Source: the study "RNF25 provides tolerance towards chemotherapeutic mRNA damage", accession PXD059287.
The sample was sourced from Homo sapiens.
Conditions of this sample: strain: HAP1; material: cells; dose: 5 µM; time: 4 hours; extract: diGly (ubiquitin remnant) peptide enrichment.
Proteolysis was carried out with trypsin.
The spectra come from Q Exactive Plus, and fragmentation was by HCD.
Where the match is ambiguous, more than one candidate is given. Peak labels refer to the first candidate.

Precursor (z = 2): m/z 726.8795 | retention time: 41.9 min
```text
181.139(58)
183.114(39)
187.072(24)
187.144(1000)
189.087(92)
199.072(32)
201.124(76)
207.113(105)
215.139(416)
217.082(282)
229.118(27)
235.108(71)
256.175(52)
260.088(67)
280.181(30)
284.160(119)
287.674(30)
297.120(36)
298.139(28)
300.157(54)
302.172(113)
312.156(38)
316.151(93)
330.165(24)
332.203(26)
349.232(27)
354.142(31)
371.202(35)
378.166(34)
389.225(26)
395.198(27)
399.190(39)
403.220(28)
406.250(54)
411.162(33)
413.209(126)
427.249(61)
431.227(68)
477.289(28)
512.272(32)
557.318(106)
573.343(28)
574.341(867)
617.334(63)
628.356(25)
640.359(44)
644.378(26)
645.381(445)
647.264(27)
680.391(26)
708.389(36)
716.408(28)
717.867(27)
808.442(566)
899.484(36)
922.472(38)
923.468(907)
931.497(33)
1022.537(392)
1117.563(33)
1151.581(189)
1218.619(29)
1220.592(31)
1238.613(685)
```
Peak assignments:
* 181.139 = y1 +R[+6.0201]
* 349.232 = y3 +PA
* 406.250 = y4 +G
* 477.289 = y5 +A
* 574.341 = y6 +P
* 645.381 = y7 +A
* 808.442 = y8 +Y
* 923.468 = y9 +D
* 1022.537 = y10 +V
* 1151.581 = y11 +E
* 1238.613 = y12 +S
* 215.139 = b2 +TL
* 302.172 = b3 +S
* 332.203 = y3-NH3
* 389.225 = y4-NH3
* 557.318 = y6-NH3
* 628.356 = y7-NH3
* 1220.592 = y12-H2O
* 284.160 = b3-H2O
* 512.272 = b5-H2O
* 187.144 = a2
* 717.867 = p-H2O²⁺
* 183.114 = int(LS-H2O)
* 189.087 = int(SE-CO)
* 199.072 = int(SE-H2O)
* 201.124 = int(LS)
* 207.113 = int(YA-CO)
* 217.082 = int(SE)
* 229.118 = int(EV)
* 235.108 = int(YA)
* 298.139 = int(SEV-H2O)
* 312.156 = int(LSE-H2O)
* 316.151 = int(SEV)
* 330.165 = int(LSE)
* 378.166 = int(VDY)
Matches: {"TLSEVDYAPAGPAR[+6.0201]": "99%"}
Mods: a heavy SILAC label on R14
Error: +6.4 ppm
Protein match: Phosphatidylinositol 3,4,5-trisphosphate 5-phosphatase 2 (INPPL1, O15357)
Precursor neutral mass: 1451.744 Da
Residues the ladder does not order: T1-L2, P12-A13